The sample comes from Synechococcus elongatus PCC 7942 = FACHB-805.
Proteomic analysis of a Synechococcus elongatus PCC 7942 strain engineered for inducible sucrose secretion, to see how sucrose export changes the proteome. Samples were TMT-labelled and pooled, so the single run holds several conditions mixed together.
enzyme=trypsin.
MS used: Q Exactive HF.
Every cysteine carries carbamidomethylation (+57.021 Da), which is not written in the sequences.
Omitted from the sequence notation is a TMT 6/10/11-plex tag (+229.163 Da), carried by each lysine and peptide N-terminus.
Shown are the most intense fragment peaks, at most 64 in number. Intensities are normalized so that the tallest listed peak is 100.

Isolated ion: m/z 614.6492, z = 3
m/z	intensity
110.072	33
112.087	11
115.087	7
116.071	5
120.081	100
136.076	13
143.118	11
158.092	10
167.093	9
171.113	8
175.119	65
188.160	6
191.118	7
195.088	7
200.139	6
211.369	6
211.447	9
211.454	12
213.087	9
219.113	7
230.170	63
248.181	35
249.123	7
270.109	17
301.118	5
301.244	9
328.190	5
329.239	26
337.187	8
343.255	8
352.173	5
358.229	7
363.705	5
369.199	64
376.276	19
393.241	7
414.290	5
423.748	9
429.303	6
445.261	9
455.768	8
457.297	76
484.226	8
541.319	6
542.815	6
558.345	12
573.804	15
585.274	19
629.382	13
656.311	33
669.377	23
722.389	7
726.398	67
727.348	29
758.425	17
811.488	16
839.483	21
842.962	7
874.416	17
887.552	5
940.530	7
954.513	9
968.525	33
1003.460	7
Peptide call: VQPDGLEFAATDGHR
Est. probability: 0.99
Other possibilities: -
Calculated mass: 1840.9271 Da; Mass error: -0.7 ppm; Explained intensity: 73%; Cleavages seen: 12 of 14; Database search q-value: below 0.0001; Neutral mass: 1840.926 Da
Fragment assignments: 110.072 imm(H), 112.087 imm(R-NH3), 120.081 imm(F), 143.118 GL-CO internal, 158.092 y1-NH3, 167.093 GH-CO internal, 171.113 GL internal, 175.119 y1, 191.118 FA-CO internal, 195.088 GH internal, 213.087 PD internal, 219.113 FA internal, 230.170 tag ion, 270.109 PDG internal, 301.244 a1, 329.239 b1, 352.173 y3-NH3, 369.199 y3, 429.303 a2, 457.297 b2, 484.226 y4, 585.274 y5, 656.311 y6, 669.377 b4, 726.398 b5, 727.348 y7, 811.488 a6, 839.483 b6, 874.416 y8, 940.530 a7, 968.525 b7, 1003.460 y9